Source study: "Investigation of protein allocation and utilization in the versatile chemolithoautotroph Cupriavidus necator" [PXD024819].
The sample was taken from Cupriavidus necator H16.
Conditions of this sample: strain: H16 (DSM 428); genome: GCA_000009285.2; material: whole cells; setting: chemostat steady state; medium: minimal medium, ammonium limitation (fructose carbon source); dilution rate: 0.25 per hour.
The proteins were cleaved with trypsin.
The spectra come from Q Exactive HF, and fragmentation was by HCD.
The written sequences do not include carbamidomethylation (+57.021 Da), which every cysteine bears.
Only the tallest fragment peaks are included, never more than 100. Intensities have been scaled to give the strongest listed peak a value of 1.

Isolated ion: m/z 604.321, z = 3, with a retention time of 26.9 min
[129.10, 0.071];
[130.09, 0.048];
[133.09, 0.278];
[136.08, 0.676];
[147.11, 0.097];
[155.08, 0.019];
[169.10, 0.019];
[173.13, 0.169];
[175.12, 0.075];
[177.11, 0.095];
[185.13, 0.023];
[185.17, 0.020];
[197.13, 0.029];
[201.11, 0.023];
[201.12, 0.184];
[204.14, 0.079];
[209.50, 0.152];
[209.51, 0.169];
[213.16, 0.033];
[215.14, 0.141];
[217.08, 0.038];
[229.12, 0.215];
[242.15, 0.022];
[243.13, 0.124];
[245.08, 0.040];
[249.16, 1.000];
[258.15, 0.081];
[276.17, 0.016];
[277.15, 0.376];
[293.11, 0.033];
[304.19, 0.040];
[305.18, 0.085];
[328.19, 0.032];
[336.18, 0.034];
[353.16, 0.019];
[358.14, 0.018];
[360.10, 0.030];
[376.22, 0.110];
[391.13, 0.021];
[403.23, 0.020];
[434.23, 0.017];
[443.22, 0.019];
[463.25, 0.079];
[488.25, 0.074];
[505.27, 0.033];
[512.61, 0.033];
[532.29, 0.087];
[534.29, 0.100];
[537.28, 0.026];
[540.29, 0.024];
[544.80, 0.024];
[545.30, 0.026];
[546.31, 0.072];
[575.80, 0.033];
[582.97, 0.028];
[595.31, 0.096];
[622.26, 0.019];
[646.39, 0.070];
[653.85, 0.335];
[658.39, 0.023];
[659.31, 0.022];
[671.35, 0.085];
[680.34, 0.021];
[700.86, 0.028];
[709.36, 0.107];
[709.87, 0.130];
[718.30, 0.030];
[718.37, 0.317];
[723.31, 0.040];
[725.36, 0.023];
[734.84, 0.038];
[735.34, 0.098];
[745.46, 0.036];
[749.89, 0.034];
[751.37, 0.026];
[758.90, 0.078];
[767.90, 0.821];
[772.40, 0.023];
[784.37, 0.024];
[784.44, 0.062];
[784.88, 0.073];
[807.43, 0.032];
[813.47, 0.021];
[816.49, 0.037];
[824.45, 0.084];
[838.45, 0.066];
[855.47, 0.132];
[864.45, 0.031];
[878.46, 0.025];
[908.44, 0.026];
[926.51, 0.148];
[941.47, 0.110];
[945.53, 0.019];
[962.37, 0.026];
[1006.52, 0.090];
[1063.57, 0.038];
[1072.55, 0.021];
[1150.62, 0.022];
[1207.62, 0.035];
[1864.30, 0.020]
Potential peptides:
1. YIVEVGSHAALHASATGK	0.99
Modified residues: none
Source protein: IclR family transcriptional regulator (H16_B0412, Q0K463)
Position in protein: 125-142
Stretches of unproven order: none
What each peak is: 129.10 = y1-H2O; 130.09 = y1-NH3; 136.08 = imm Y; 147.11 = y1; 185.13 = int. AL; 185.17 = int. IV-CO; 204.14 = y2; 213.16 = int. IV; 229.12 = int. VE; 249.16 = a2; 277.15 = b2; 305.18 = y3; 328.19 = int. VEV; 336.18 = y7 2+; 353.16 = int. GSHA; 376.22 = b3; 463.25 = y5; 505.27 = b4; 532.29 = y11 2+; 534.29 = y6; 575.80 = y12 2+; 595.31 = y13-H2O 2+; 653.85 = y14 2+; 671.35 = y7; 709.36 = b14-H2O 2+; 709.87 = b14-H2O 2+ iso1; 718.37 = b14 2+; 758.90 = y16-H2O 2+; 767.90 = y16 2+; 784.44 = y8; 824.45 = y17 2+; 838.45 = y9-NH3; 855.47 = y9; 926.51 = y10; 1063.57 = y11; 1207.62 = y13
Probable co-eluting peptide: SLGAAM[Oxidation]IAAGQAK (2+), giving 201.12 = b2; 258.15 = b3; 403.23 = y4; 545.30 = y6; 658.39 = y7